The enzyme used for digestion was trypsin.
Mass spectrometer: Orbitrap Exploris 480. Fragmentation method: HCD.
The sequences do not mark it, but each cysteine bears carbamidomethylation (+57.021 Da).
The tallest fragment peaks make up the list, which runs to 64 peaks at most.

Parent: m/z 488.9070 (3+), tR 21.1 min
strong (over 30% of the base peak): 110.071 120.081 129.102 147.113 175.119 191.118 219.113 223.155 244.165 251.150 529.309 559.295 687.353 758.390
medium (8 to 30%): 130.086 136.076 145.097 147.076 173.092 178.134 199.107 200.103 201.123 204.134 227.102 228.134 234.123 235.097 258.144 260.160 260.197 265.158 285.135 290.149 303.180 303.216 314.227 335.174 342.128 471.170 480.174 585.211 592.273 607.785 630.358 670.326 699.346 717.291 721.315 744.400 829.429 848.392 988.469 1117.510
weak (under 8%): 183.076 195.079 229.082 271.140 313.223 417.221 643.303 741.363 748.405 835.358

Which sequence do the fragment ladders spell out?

The neutral mass is 1463.699 Da for the 3+ precursor at m/z 488.9070.

y series read C-terminus first; origin at water plus a proton (19.018):
y1 175.119: +156.101 = R
y2 303.216: +128.097 = K
y4 529.309: +226.093 = a gap that fits E + P (order open)
y5 630.358: +101.049 = T
y6 744.400: +114.042 = N
y8 988.469: +244.069 = a gap that fits D + E, or M(+15.99) + P (order open)
y9 1117.510: +129.041 = E
Step from the final y ion to the whole peptide (MH+): 347.20 = an open gap

b series read N-terminus first; origin at a proton (1.007):
b2 251.150: +250.143 = a gap that fits H + L/I (order open)
b? 592.273: +341.123 = an open gap
b? 721.315: +129.042 = E
b? 835.358: +114.043 = N

From b 251.150, y 1117.510 and the neutral mass: 97.05 = P
From b 592.273, y 988.469 and the neutral mass: 115.03 = D

Result: [250.143 Da]PEDENT[226.093 Da]KR, incomplete where a mass is shown.

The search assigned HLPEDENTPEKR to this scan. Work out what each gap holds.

HL accounts for the 250.143 gap (calc. 250.143).
PE accounts for the 226.093 gap (calc. 226.095).
The whole peptide comes to 1463.700 Da, against 1463.699 measured.

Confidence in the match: almost certain, 99%
Explained peaks: 110.071 Imm-H, 223.155 a2, 251.150 b2, 529.309 y4, 175.119 y1, 607.785 y10++, 988.469 y8, 303.216 y2, 471.170 int(PEDE), 721.315 b6, 265.158 y4++, 1117.510 y9, 744.400 y6, 592.273 b5, 630.358 y5, 585.211 int(PEDEN), 342.128 int(PED), 835.358 b7